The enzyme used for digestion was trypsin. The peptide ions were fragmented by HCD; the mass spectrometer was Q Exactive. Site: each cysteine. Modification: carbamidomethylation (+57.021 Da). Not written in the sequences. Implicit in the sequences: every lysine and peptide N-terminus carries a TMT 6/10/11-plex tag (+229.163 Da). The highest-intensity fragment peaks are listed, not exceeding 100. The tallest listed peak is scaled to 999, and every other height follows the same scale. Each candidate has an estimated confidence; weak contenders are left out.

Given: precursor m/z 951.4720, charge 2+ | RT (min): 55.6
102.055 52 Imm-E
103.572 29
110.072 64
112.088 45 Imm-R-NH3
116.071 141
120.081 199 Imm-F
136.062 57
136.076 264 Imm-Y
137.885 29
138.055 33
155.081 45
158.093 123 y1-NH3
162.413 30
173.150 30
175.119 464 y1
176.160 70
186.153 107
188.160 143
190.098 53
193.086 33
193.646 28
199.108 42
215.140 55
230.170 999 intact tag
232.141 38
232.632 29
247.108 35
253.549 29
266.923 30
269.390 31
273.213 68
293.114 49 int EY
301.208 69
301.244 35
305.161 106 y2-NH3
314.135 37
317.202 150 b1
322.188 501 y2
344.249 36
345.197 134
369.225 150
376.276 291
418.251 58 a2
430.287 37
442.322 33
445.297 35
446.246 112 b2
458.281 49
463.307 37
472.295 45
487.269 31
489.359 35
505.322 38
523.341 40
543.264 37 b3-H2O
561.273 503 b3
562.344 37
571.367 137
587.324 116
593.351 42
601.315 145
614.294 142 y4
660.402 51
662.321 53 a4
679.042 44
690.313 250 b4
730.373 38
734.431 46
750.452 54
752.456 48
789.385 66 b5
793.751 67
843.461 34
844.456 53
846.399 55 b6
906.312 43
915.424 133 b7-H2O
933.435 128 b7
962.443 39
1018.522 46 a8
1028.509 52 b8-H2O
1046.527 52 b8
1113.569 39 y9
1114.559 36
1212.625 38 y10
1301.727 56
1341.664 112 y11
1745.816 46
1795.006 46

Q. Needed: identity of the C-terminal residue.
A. R, that is, arginine.

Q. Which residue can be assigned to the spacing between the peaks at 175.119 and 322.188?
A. Gap of 147.069 observed, consistent with residue mass 147.068 for phenylalanine (F).

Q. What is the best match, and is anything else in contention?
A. SEDEVGSLIEYEFR
Confidence in the match: 99%

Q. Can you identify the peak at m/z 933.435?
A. m/z 933.435 is b7: the first 7 residues (SEDEVGS), charge 1+.

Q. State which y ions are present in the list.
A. y1, y2, y4, y9, y10 and y11.